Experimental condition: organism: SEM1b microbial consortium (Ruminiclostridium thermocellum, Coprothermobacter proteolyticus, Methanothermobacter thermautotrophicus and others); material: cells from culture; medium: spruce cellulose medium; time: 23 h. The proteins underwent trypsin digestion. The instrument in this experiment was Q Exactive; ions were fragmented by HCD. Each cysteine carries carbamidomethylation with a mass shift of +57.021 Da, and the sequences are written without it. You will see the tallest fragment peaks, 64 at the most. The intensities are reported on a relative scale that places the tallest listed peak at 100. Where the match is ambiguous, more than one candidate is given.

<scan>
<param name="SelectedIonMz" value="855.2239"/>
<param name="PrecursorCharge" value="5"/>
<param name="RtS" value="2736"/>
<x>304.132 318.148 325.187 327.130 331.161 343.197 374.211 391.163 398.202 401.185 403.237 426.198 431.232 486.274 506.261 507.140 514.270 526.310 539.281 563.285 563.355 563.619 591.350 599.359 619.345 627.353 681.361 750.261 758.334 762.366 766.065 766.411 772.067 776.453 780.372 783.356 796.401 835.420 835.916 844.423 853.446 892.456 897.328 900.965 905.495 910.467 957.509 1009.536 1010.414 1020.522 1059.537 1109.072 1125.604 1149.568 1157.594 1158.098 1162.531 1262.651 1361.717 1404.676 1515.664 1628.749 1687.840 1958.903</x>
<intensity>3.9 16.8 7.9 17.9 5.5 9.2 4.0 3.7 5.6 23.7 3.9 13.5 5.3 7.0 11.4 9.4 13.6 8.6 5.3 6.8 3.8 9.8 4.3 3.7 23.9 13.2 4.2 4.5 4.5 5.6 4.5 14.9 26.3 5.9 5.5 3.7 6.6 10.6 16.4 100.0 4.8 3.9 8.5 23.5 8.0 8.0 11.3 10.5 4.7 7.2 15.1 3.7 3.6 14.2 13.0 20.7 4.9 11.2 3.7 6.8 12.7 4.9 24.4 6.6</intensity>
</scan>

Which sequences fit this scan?
DKVYIFSGVM(+15.99)EDDITTGAPVGM(+15.99)IIPNDVIEDEHINKHK 99%

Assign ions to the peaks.
844.42 is y14++, 772.07 is y20+++, 1687.84 is y14, 619.35 is b5, 401.19 is int. PVGM(+15.99), 900.97 is y15++, 1158.10 is y20++ isotope, 327.13 is int. PND, 318.15 is int. GM(+15.99)I, 835.92 is y14-NH3++, 1059.54 is y18++, 766.41 is b6, 1149.57 is y9, 514.27 is int. PVGM(+15.99)I, 426.20 is int. PNDV, 627.35 is int. PVGM(+15.99)II, 1157.59 is y20++, 1515.66 is b13, 506.26 is b4, 957.51 is y16++, 1262.65 is y10, 1009.54 is b9, 563.62 is y14+++ isotope, 507.14 is int. M(+15.99)EDD, 343.20 is b3, 526.31 is y4, 910.47 is b8, 905.50 is y7, 325.19 is b3-H2O, 1020.52 is y8, 563.29 is y14+++, 1958.90 is b18, 776.45 is y6, 331.16 is int. TTGA, 539.28 is int. PNDVI, 431.23 is int. GM(+15.99)II, 1628.75 is b14, 853.45 is b7, 758.33 is b13++, 591.35 is a5, 681.36 is y11++, 374.21 is int. M(+15.99)II, 304.13 is int. GVM(+15.99), 892.46 is b8-H2O, 1361.72 is y11, 391.16 is int. SGVM(+15.99), 1109.07 is y19++, 1125.60 is y20-CH4SO++

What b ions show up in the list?
b3, b4, b5, b6, b7, b8, b9, b13, b14 and b18.

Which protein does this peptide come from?
Chorismate synthase (aroC, A3DDD8, Acetivibrio thermocellus), residues 77 to 114.

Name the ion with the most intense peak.
m/z 844.423 represents y14++, namely the last 14 residues (PNDVIEDEHINKHK), charge 2+.

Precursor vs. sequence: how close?
Referenced to the computed m/z of 855.2226, the error is +1.5 ppm.